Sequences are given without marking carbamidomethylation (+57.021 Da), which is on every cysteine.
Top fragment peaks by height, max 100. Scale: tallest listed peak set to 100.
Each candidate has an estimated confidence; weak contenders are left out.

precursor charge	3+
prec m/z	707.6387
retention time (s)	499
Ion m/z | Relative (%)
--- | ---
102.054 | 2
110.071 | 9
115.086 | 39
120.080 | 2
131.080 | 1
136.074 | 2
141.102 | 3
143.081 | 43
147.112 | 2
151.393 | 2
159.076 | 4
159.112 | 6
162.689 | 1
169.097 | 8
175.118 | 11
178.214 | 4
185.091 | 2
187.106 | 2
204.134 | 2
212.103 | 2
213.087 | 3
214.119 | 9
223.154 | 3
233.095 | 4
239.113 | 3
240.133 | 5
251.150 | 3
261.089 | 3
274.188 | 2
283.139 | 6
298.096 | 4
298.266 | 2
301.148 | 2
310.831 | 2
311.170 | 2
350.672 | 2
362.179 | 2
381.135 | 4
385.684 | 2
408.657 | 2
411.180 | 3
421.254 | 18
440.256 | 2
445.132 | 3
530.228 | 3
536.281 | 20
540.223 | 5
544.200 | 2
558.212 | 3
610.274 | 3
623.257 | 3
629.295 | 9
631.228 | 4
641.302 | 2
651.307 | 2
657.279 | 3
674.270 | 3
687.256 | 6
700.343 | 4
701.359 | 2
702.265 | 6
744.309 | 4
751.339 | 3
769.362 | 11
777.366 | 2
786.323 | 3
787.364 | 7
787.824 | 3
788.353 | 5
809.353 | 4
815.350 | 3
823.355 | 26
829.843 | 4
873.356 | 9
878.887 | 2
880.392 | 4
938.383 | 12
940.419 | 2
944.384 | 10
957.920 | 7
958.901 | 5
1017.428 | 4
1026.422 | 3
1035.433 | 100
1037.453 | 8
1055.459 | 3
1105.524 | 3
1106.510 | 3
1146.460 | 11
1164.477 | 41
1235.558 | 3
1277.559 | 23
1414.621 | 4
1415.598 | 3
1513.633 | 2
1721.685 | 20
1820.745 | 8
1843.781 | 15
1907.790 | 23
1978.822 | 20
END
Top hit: AAASVM(ox)CHIEPDDGDDFVR (confidence 99%)
Modifications: oxidation on M6; Chemical formula: C87H133N25O33S2; Theoretical neutral mass: 2119.8939 Da; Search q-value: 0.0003; Measured neutral mass: 2119.894 Da; Order not shown by the fragments: D13-G14
Identified fragments: {"imm. E": 102.05, "imm. H": 110.07, "a2+": 115.09, "imm. F": 120.08, "int. AS-CO": 131.08, "b2+": 143.08, "int. AS": 159.08, "int. SV-CO": 159.11, "int. SV-H2O": 169.10, "y1+": 175.12, "int. PD-CO": 185.09, "int. SV": 187.11, "int. PD": 213.09, "b3+": 214.12, "int. HI-CO": 223.15, "int. HI": 251.15, "y2+": 274.19, "b4-H2O+": 283.14, "int. CH": 298.10, "b4+": 301.15, "int. CHI": 411.18, "y3+": 421.25, "int. M(ox)CH": 445.13, "y4+": 536.28, "int. CHIE": 540.22, "int. VM(ox)CH": 544.20, "int. M(ox)CHI": 558.21, "y5+": 651.31, "y13++": 787.82, "y7+": 823.36, "y8+": 938.38, "y9-H2O+": 1017.43, "y9+": 1035.43, "y10-H2O+": 1146.46, "y10+": 1164.48, "y11+": 1277.56, "y12+": 1414.62, "y14+": 1721.69, "y15+": 1820.75, "y16-CH4SO+": 1843.78, "y16+": 1907.79, "y17+": 1978.82}

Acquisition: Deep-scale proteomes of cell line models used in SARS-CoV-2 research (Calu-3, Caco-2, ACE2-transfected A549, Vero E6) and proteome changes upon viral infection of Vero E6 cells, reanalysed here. Protein digestion was performed with trypsin. The experiment used Orbitrap Fusion Lumos as its mass spectrometer.